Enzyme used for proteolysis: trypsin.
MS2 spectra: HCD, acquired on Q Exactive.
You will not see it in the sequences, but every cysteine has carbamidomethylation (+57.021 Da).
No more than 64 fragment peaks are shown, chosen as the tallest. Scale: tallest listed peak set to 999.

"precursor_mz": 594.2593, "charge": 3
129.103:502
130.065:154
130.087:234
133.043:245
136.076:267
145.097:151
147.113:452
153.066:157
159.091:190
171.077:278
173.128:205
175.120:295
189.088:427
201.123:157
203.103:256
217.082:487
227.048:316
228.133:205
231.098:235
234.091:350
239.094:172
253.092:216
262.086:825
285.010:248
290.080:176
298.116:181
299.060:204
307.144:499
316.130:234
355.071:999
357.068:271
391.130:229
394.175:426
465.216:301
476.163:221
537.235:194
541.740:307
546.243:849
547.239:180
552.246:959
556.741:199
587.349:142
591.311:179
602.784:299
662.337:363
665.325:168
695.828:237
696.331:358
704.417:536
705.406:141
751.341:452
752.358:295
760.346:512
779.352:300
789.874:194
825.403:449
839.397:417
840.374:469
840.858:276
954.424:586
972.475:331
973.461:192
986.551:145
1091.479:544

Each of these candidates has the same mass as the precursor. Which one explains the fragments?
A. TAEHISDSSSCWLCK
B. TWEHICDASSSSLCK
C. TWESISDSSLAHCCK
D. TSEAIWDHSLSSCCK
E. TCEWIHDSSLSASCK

Candidate E.

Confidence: 99%
Marked peaks: 552.246 y_5, 546.243 y_10^2, 262.086 b_2, 954.424 y_9, 1091.479 y_10, 760.346 y_13^2, 129.103 y_1-18, 307.144 y_2, 840.374 y_14^2, 147.113 y_1, 751.341 y_13-18^2, 394.175 y_3, 839.397 y_8, 696.331 y_12^2 isotope, 234.091 a_2, 465.216 y_4, 602.784 y_11^2, 752.358 y_7, 133.043 imm(C(cam)), 695.828 y_12^2, 316.130 internal EW, 130.087 y_1-17, 391.130 b_3, 476.163 internal CEW, 253.092 internal HD, 173.128 internal SL-28, 537.235 y_10-18^2, 159.091 imm(W), 290.080 internal CE, 665.325 y_6, 201.123 internal SL